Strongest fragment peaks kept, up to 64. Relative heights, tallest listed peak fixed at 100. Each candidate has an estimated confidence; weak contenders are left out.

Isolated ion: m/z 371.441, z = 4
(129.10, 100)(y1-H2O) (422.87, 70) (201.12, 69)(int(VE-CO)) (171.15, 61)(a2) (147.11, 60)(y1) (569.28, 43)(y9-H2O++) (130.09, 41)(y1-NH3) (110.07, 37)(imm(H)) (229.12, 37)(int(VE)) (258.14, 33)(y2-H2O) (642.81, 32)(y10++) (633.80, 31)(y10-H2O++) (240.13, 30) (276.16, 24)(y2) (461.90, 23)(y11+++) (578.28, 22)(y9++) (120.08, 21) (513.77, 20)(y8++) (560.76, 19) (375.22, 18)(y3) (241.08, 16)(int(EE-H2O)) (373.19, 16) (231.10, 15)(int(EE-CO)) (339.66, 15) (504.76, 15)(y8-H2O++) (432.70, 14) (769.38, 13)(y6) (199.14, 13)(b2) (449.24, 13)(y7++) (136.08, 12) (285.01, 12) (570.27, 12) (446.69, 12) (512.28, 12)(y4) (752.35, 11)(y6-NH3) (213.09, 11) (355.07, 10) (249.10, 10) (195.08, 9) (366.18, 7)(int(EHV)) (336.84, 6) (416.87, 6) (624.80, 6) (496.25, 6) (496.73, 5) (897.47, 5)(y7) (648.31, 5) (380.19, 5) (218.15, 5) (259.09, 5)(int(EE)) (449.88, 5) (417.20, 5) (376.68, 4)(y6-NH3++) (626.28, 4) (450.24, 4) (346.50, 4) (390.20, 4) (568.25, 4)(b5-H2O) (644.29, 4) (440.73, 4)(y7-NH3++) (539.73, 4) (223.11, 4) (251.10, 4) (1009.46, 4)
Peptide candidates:
  VVEEEKQEHVEK | firm
Mods: none
Theoretical neutral mass: 1481.7362 Da
Cleavages seen: 10 of 11
Precursor neutral mass: 1481.735 Da
Order not fixed by the main ion series: Q7-E8

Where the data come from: The sample was taken from Homo sapiens. Conditions of this sample: material: peripheral blood mononuclear cell nuclear extract; treatment: none (nuclear proteome); extract: nuclear extract, FASP digest; method: label-free, SAX fractionation; fraction: SAX pH 8. Enzymatic digestion was performed using trypsin. Fragmentation technique: HCD.